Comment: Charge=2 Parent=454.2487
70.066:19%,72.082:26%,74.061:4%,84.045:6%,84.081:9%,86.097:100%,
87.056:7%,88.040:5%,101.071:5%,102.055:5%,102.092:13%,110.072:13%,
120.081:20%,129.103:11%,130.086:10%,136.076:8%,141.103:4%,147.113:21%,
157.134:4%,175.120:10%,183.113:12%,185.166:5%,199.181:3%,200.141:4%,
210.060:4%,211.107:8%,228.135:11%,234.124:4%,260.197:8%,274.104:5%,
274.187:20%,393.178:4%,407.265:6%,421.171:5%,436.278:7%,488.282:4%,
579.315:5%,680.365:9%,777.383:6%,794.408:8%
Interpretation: LNTGDFIK
How sure: 99%
Mods: none
Mass error: +1.9 ppm
Share of listed intensity explained: 60%
Bond coverage: 6 of 7
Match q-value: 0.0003
Species: Caenorhabditis elegans
Order not shown by the fragments: G4-D5
Fragment assignments:
74.061,Imm-T
84.081,Imm-K-NH3
86.097,Imm-L/I
87.056,Imm-N
88.040,Imm-D
120.081,Imm-F
129.103,y1-H2O
130.086,y1-NH3
147.113,y1
200.141,a2
211.107,b2-NH3
228.135,b2
260.197,y2
274.104,internal TGD
407.265,y3
421.171,internal TGDF
579.315,y5
680.365,y6
777.383,y7-NH3
794.408,y7

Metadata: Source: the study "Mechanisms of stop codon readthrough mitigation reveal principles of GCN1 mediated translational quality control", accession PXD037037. Species in the dataset: Caenorhabditis elegans and Homo sapiens. The proteins underwent trypsin digestion. How were the spectra acquired? On Q Exactive HF, using HCD.